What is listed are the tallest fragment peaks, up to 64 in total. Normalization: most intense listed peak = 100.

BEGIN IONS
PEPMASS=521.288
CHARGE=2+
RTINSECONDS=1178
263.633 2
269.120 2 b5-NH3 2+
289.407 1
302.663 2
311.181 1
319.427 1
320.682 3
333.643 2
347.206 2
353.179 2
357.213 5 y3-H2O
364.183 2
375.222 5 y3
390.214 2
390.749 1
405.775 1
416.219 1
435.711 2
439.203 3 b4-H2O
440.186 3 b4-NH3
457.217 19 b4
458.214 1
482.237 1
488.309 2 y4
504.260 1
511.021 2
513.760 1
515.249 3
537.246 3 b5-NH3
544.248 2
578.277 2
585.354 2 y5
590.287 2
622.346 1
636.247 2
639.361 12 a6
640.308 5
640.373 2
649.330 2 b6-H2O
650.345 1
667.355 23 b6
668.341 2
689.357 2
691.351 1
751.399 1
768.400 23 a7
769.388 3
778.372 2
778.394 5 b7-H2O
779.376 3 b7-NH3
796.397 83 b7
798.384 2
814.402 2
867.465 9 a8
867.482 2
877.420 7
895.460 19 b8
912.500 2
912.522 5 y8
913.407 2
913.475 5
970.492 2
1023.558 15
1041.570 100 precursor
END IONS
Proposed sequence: EGRNPIEVK
Match confidence: 0.99
PTMs: none
Chemical formula: C44H76N14O15
Calculated monoisotopic mass: 1040.5615 Da
Explained intensity: 76%
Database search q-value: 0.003
Measured neutral mass: 1040.561 Da
Residues the ladder does not order: G2-N4

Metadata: Sample species: Chryseobacterium nematophagum. Conditions of this sample: material: culture supernatant (secreted proteins); genotype: wild type; time: overnight culture; extract: TCA precipitation. Peptides were produced with trypsin as the protease. Mass spectrometer: timsTOF HT.